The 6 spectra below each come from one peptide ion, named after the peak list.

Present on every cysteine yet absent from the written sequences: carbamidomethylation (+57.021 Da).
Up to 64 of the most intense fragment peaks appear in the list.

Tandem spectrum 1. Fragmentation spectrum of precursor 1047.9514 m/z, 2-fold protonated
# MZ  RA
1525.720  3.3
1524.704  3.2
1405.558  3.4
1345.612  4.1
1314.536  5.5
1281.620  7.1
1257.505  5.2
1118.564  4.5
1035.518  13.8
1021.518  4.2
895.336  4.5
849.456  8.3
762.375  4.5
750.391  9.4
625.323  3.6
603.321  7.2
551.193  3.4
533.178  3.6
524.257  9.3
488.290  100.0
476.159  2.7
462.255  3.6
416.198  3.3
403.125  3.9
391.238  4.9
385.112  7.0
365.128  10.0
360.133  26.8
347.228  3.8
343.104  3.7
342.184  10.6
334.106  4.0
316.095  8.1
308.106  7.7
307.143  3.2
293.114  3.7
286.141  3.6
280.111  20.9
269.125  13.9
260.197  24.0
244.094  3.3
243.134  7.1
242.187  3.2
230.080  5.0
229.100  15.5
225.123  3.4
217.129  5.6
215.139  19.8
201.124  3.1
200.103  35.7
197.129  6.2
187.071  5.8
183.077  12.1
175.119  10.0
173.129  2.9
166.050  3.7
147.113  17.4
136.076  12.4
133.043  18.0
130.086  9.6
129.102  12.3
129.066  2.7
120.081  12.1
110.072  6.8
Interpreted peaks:
m/z 147.113: y1 +K
m/z 260.197: y2 +L
m/z 391.238: y3 +M
m/z 488.290: y4 +P
m/z 603.321: y5 +D
m/z 750.391: y6 +F
m/z 849.456: y7 +V
m/z 1035.518: y9 +GE
m/z 1345.612: y11 +YM[+15.9949]
m/z 200.103: b2 +AQ
m/z 360.133: b3 +C
m/z 129.102: y1-18
m/z 130.086: y1-17
m/z 242.187: y2-18
m/z 1281.620: y11-64
m/z 1524.704: y14-64
m/z 183.077: b2-17
m/z 343.104: b3-17
m/z 895.336: b8-18
m/z 187.071: int. GE
m/z 229.100: int. PM
m/z 244.094: int. GGE
m/z 280.111: int. CF-28
m/z 286.141: int. GEV
m/z 293.114: int. EY
m/z 308.106: int. CF
m/z 316.095: int. M[+15.9949]GE-18
m/z 334.106: int. M[+15.9949]GE
m/z 342.184: int. PML
m/z 365.128: int. CFG
m/z 120.081: immonium F
m/z 133.043: immonium C(cam)
m/z 136.076: immonium Y
m/z 1525.720: y14-64 isotope
Match: AQCFGGEYM[+15.9949]GEVFDPMLK, 99%
Mods: oxidation on M9
Chemical formula: C92H135N21O29S3
Matched intensity: 73%
Order taken from the database: A1-Q2, F4-E7, Y8-M9, G10-E11

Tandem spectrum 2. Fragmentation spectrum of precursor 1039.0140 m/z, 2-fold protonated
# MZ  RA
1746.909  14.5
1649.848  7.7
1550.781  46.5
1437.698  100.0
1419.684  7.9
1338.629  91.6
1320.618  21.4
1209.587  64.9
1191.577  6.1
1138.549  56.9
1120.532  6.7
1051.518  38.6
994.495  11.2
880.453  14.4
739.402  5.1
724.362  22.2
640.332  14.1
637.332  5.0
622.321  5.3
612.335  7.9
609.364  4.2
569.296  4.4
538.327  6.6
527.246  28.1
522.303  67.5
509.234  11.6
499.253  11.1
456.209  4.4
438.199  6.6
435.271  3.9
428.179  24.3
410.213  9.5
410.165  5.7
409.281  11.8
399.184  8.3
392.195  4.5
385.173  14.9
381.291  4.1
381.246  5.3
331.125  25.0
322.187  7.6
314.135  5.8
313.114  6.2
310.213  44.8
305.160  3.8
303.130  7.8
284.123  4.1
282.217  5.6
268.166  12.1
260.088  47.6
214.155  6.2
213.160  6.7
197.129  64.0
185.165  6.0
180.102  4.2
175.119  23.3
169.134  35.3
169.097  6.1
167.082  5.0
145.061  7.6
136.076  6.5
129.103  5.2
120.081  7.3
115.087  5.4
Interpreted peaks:
m/z 175.119: y1 +R
m/z 322.187: y2 +F
m/z 435.271: y3 +L
m/z 522.303: y4 +S
m/z 637.332: y5 +D
m/z 724.362: y6 +S
m/z 880.453: y8 +GV
m/z 994.495: y9 +N
m/z 1051.518: y10 +G
m/z 1138.549: y11 +S
m/z 1209.587: y12 +A
m/z 1338.629: y13 +E
m/z 1437.698: y14 +V
m/z 1550.781: y15 +I
m/z 1649.848: y16 +V
m/z 1746.909: y17 +P
m/z 145.061: b2 +SG
m/z 260.088: b3 +D
m/z 331.125: b4 +A
m/z 428.179: b5 +P
m/z 527.246: b6 +V
m/z 640.332: b7 +I
m/z 739.402: b8 +V
m/z 305.160: y2-17
m/z 1120.532: y11-18
m/z 1191.577: y12-18
m/z 1320.618: y13-18
m/z 1419.684: y14-18
m/z 313.114: b4-18
m/z 410.165: b5-18
m/z 509.234: b6-18
m/z 622.321: b7-18
m/z 303.130: a4
m/z 499.253: a6
m/z 612.335: a7
m/z 169.097: int. AP
m/z 169.134: int. PV-28
m/z 185.165: int. VI-28
m/z 197.129: int. PV
m/z 213.160: int. VI
m/z 268.166: int. APV
m/z 284.123: int. DAP
m/z 310.213: int. PVI
m/z 409.281: int. PVIV
m/z 538.327: int. PVIVE
m/z 609.364: int. PVIVEA
m/z 120.081: immonium F
Match: SGDAPVIVEASGNGVSDSLFR, 99%
Mods: none
Chemical formula: C88H141N25O33
Matched intensity: 91%
Order taken from the database: S1-G2, G14-V15

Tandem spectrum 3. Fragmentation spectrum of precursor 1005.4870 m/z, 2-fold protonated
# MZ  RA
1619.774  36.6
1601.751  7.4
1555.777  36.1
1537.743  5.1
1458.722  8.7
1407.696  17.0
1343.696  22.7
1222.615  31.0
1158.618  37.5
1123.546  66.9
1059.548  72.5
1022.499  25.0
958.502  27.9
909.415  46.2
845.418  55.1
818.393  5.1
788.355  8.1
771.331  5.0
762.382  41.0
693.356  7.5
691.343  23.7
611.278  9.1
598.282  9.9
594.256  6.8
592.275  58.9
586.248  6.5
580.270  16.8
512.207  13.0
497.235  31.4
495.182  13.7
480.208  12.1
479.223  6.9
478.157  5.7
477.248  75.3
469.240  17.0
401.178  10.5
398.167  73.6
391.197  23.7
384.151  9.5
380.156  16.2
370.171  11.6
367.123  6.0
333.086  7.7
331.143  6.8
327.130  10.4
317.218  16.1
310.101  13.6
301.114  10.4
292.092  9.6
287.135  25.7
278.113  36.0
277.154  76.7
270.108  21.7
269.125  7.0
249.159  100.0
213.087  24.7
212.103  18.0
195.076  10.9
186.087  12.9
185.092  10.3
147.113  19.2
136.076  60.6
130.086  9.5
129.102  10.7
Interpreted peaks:
m/z 147.113: y1 +K
m/z 317.218: y3 +GL
m/z 477.248: y4 +C
m/z 592.275: y5 +D
m/z 691.343: y6 +V
m/z 762.382: y7 +A
m/z 909.415: y8 +M[+15.9949]
m/z 1022.499: y9 +I
m/z 1123.546: y10 +T
m/z 1222.615: y11 +V
m/z 1407.696: y13 +GQ
m/z 1619.774: y15 +PD
m/z 277.154: b2 +IY
m/z 391.197: b3 +N
m/z 788.355: b7
m/z 129.102: y1-18
m/z 130.086: y1-17
m/z 845.418: y8-64
m/z 958.502: y9-64
m/z 1059.548: y10-64
m/z 1158.618: y11-64
m/z 1343.696: y13-64
m/z 1458.722: y14-64
m/z 1555.777: y15-64
m/z 1601.751: y15-18
m/z 586.248: b5-17
m/z 771.331: b7-17
m/z 249.159: a2
m/z 185.092: int. PD-28
m/z 186.087: int. GQ
m/z 212.103: int. NP
m/z 213.087: int. PD
m/z 270.108: int. PDG
m/z 278.113: int. YN
m/z 301.114: int. DGQ
m/z 327.130: int. NPD
m/z 331.143: int. CGL
m/z 333.086: int. DCG
m/z 384.151: int. NPDG
m/z 398.167: int. PDGQ
m/z 497.235: int. PDGQV
m/z 598.282: int. PDGQVT
m/z 136.076: immonium Y
Match: IYNPDGQVTIM[+15.9949]AVDCGLK, 99%
Mods: oxidation on M11
Chemical formula: C86H140N22O29S2
Matched intensity: 85%
Order taken from the database: I1-Y2, P4-D5, G6-Q7, G16-L17

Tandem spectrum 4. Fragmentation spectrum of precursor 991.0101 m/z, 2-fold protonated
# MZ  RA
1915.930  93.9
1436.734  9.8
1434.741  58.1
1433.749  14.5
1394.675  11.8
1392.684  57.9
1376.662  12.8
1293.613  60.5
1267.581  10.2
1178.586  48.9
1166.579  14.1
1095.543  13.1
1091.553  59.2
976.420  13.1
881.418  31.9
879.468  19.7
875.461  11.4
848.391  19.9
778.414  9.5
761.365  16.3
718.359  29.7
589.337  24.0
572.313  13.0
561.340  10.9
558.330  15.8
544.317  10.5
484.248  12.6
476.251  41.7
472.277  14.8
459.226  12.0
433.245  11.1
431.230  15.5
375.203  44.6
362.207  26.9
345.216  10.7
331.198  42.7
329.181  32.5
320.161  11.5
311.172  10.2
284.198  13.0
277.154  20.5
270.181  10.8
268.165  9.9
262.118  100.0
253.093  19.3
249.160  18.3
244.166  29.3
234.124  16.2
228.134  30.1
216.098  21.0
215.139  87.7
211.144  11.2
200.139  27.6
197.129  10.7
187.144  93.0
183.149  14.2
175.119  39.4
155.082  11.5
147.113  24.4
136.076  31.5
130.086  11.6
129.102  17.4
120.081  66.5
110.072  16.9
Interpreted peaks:
m/z 147.113: y1 +K
m/z 244.166: y2 +P
m/z 331.198: y3 +S
m/z 558.330: y5 +NI
m/z 718.359: y6 +C
m/z 881.418: y7 +Y
m/z 1091.553: y9 +PI
m/z 1178.586: y10 +S
m/z 1293.613: y11 +D
m/z 1392.684: y12 +V
m/z 215.139: b2 +TL
m/z 362.207: b3 +F
m/z 476.251: b4 +N
m/z 589.337: b5 +I
m/z 129.102: y1-18
m/z 130.086: y1-17
m/z 197.129: b2-18
m/z 459.226: b4-17
m/z 572.313: b5-17
m/z 187.144: a2
m/z 561.340: a5
m/z 183.149: int. PI-28
m/z 200.139: int. NI-28
m/z 211.144: int. PI
m/z 228.134: int. NI
m/z 234.124: int. FN-28
m/z 249.160: int. IY-28
m/z 262.118: int. FN
m/z 277.154: int. IY
m/z 375.203: int. LFN
m/z 761.365: int. PIYCNI
m/z 120.081: immonium F
m/z 136.076: immonium Y
Match: TLFNIVDSPIYCNISPK, 99%
Mods: only the fixed ones
Chemical formula: C90H141N21O27S
Matched intensity: 66%
Order taken from the database: T1-L2, P9-I10, N13-I14

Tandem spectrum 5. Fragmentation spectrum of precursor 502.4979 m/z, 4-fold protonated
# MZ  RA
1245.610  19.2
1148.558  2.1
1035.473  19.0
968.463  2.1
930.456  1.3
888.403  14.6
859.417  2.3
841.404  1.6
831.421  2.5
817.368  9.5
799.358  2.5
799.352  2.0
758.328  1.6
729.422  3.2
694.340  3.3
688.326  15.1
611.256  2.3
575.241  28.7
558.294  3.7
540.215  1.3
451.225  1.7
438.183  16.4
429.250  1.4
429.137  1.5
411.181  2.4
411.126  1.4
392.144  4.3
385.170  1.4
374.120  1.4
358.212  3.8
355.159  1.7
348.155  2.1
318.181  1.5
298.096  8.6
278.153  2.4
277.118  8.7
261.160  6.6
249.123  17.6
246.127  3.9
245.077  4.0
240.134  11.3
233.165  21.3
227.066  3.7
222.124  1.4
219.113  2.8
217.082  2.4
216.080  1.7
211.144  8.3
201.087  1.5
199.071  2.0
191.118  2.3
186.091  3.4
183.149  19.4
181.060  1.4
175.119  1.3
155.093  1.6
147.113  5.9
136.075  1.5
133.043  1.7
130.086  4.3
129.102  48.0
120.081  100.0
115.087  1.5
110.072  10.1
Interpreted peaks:
m/z 147.113: y1 +K
m/z 278.153: y2 +M
m/z 438.183: y3 +C
m/z 575.241: y4 +H
m/z 688.326: y5 +I
m/z 817.368: y6 +E
m/z 888.403: y7 +A
m/z 1035.473: y8 +F
m/z 1148.558: y9 +I
m/z 1245.610: y10 +P
m/z 261.160: b2 +IF
m/z 859.417: b7
m/z 129.102: y1-18
m/z 130.086: y1-17
m/z 799.358: y6-18
m/z 841.404: b7-18
m/z 233.165: a2
m/z 831.421: a7
m/z 183.149: int. PI-28
m/z 191.118: int. FA-28
m/z 201.087: int. AE
m/z 211.144: int. PI
m/z 217.082: int. ED-28
m/z 219.113: int. FA
m/z 227.066: int. ED-18
m/z 245.077: int. ED
m/z 249.123: int. FE-28
m/z 277.118: int. FE
m/z 298.096: int. HC
m/z 348.155: int. FAE
m/z 358.212: int. PIF
m/z 374.120: int. EDE
m/z 392.144: int. FED
m/z 411.181: int. IHC
m/z 429.137: int. HCM
m/z 429.250: int. PIFA
m/z 558.294: int. PIFAE
m/z 110.072: immonium H
m/z 120.081: immonium F
m/z 133.043: immonium C(cam)
Match: IFEDEKPIFAEIHCMK, 99%
Mods: only the fixed ones
Chemical formula: C91H139N21O26S2
Matched intensity: 89%
Order taken from the database: I1-F2, E3-K6

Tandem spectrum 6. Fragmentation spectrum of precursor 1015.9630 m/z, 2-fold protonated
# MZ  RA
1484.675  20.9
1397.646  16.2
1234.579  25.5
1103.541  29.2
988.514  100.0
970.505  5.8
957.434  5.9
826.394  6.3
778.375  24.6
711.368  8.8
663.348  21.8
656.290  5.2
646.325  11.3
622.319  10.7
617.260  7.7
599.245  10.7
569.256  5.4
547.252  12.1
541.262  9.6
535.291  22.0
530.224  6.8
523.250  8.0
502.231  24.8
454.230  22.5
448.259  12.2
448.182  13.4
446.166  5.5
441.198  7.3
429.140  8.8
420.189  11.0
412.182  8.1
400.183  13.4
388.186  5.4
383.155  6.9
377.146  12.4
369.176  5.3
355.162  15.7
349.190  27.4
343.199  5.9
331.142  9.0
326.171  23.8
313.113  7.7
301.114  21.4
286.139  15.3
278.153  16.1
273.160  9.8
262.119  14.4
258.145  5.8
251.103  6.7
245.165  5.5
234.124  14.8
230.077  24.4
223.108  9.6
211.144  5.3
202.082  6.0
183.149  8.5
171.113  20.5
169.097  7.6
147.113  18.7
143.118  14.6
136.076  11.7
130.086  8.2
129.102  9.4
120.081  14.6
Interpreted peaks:
m/z 147.113: y1 +K
m/z 278.153: y2 +M
m/z 349.190: y3 +A
m/z 448.259: y4 +V
m/z 535.291: y5 +S
m/z 663.348: y6 +Q
m/z 778.375: y7 +D
m/z 988.514: y9 +PI
m/z 1103.541: y10 +D
m/z 1234.579: y11 +M
m/z 1397.646: y12 +Y
m/z 1484.675: y13 +S
m/z 171.113: b2 +VA
m/z 286.139: b3 +D
m/z 400.183: b4 +N
m/z 547.252: b5 +F
m/z 129.102: y1-18
m/z 130.086: y1-17
m/z 646.325: y6-17
m/z 970.505: y9-18
m/z 383.155: b4-17
m/z 530.224: b5-17
m/z 617.260: b6-17
m/z 143.118: a2
m/z 258.145: a3
m/z 183.149: int. PI-28
m/z 202.082: int. DN-28
m/z 211.144: int. PI
m/z 223.108: int. SY-28
m/z 230.077: int. DN
m/z 234.124: int. NF-28
m/z 251.103: int. SY
m/z 262.119: int. NF
m/z 301.114: int. ADN
m/z 326.171: int. DPI
m/z 377.146: int. DNF
m/z 441.198: int. DPID
m/z 448.182: int. ADNF
m/z 454.230: int. PIDQ
m/z 541.262: int. PIDQS
m/z 120.081: immonium F
m/z 136.076: immonium Y
Match: VADNFSYMDPIDQSVAMK, 99%
Mods: none
Chemical formula: C88H135N21O30S2
Matched intensity: 79%
Order taken from the database: V1-A2, P10-I11

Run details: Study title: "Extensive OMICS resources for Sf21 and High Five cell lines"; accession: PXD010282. Species in the dataset: Spodoptera frugiperda and Trichoplusia ni. The proteins underwent trypsin digestion. The software merged each recognised isotope cluster into one peak at charge 1.